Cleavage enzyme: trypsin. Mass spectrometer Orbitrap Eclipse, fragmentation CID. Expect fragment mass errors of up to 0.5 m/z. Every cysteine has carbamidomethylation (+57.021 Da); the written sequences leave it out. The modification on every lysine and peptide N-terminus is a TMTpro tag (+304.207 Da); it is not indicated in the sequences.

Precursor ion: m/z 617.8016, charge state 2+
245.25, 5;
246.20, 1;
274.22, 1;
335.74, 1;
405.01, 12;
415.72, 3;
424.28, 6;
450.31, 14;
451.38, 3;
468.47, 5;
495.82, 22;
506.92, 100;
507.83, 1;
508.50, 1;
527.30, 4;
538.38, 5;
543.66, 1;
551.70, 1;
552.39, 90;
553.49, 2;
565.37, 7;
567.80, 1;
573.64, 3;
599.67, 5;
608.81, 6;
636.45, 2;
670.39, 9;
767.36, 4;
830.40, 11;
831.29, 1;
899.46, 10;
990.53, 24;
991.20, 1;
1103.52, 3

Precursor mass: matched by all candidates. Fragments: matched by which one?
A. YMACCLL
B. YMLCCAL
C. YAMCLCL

Option A.

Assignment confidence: 0.99
Assigned peaks:
990.53	b5
405.01	y3
830.40	b4
670.39	b3
565.37	y4
608.81	precursor-H2O²⁺
245.25	y2
468.47	b1
767.36	y6
1103.52	b6
831.29	b4 M+1